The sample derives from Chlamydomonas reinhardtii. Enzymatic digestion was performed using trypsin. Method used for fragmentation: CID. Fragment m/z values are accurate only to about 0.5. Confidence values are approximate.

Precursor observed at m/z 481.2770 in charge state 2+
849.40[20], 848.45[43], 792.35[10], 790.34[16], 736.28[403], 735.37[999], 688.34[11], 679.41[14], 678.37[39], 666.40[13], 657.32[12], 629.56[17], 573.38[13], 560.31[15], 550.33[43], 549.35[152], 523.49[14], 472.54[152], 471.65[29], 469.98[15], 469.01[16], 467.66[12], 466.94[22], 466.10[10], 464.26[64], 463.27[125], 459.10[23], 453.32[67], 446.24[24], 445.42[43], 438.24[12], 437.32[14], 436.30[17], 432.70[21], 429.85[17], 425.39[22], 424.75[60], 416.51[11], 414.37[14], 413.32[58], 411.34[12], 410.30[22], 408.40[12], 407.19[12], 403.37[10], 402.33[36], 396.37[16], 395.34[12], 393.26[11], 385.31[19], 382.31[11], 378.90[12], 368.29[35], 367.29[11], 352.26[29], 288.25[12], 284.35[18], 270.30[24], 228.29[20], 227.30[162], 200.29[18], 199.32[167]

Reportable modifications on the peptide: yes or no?
None to report.

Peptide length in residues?
Length: 8 residues.

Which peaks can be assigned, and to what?
199.32 = a2, 227.30 = b2, 270.30 = y2-H2O, 368.29 = y6 2+, 402.33 = y3, 403.37 = y3 isotope, 413.32 = b4, 414.37 = b4 isotope, 424.75 = y7 2+, 472.54 = parent-H2O 2+, 549.35 = y4, 550.33 = y4 isotope, 678.37 = y5, 679.41 = y5 isotope, 735.37 = y6, 736.28 = y6 isotope, 848.45 = y7, 849.40 = y7 isotope

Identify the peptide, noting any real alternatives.
#1 LLGEFNLR (99%)

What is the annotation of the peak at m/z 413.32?
At m/z 413.32 the ion is b4, which denotes the first 4 residues (LLGE), charge 1+.

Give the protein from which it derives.
FAS1 domain-containing protein (CHLRE_16g687742v5, A0A2K3CW59), residues 99 to 106.

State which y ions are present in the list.
y3, y4, y5, y6 and y7.